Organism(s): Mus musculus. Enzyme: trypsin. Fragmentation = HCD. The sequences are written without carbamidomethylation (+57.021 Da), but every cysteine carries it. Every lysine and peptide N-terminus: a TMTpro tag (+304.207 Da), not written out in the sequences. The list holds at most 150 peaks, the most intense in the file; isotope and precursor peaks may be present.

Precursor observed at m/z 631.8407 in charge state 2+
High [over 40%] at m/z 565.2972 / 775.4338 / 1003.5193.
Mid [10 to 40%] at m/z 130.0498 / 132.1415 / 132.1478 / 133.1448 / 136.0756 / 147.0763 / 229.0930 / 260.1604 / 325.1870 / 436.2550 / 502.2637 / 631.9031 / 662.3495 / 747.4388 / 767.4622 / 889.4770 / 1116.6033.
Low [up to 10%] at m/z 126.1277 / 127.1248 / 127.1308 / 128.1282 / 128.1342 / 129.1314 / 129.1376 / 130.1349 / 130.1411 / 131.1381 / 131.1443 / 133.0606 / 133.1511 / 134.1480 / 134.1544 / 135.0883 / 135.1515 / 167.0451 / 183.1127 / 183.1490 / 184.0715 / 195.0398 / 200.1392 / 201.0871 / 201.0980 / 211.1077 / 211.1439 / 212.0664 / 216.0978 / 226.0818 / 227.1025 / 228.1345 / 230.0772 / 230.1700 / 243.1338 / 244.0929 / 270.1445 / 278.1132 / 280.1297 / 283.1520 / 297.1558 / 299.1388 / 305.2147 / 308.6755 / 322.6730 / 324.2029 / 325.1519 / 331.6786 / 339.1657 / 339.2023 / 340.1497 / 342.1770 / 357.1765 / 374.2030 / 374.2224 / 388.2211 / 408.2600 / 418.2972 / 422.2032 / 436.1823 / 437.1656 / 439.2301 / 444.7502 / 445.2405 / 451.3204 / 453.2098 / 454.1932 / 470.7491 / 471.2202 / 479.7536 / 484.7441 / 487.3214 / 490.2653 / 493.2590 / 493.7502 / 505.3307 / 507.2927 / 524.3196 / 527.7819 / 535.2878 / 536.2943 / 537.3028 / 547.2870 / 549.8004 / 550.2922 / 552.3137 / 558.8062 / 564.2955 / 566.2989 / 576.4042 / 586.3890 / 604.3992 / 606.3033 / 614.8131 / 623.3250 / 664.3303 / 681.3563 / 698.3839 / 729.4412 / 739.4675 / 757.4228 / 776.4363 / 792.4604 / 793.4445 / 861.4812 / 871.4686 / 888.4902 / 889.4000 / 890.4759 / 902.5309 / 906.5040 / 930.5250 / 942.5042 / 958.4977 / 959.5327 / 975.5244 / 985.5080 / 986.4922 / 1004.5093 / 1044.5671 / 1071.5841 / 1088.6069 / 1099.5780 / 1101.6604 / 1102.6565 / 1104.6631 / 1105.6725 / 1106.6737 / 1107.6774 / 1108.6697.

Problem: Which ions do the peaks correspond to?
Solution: 126.1277 tag reporter, 127.1248 tag reporter, 127.1308 tag reporter, 128.1282 tag reporter, 128.1342 tag reporter, 129.1314 tag reporter, 129.1376 tag reporter, 130.1349 tag reporter, 130.1411 tag reporter, 131.1381 tag reporter, 131.1443 tag reporter, 132.1415 tag reporter, 132.1478 tag reporter, 133.1448 tag reporter, 133.1511 tag reporter, 134.1480 tag reporter, 134.1544 tag reporter, 135.1515 tag reporter, 147.0763 y1, 183.1490 internal-PL-CO, 200.1392 internal-LN-CO, 201.0980 internal-NN-CO, 211.1439 internal-PL, 227.1025 internal-EP, 228.1345 internal-LN, 229.0930 internal-NN, 243.1338 y2-NH3, 260.1604 y2, 305.2147 intact tag, 325.1870 internal-PLN, 342.1770 internal-LNN, 357.1765 y3-NH3, 374.2030 y3, 408.2600 a1, 436.2550 b1, 439.2301 internal-PLNN, 471.2202 y4-NH3, 537.3028 a2, 547.2870 b2-H2O, 552.3137 internal-PLNNL, 565.2972 b2, 566.2989 b2 M+1, 623.3250 precursor-NH3++, 662.3495 b3, 681.3563 y6-NH3, 698.3839 y6, 747.4388 a4, 757.4228 b4-H2O, 775.4338 b4, 776.4363 b4 M+1, 861.4812 a5, 871.4686 b5-H2O, 889.4770 b5, 890.4759 b5 M+1, 975.5244 a6, 985.5080 b6-H2O, 986.4922 b6-NH3, 1003.5193 b6, 1088.6069 a7, 1099.5780 b7-NH3, 1116.6033 b7

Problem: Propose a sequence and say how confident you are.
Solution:
1) MEPLNNLQ (0.99)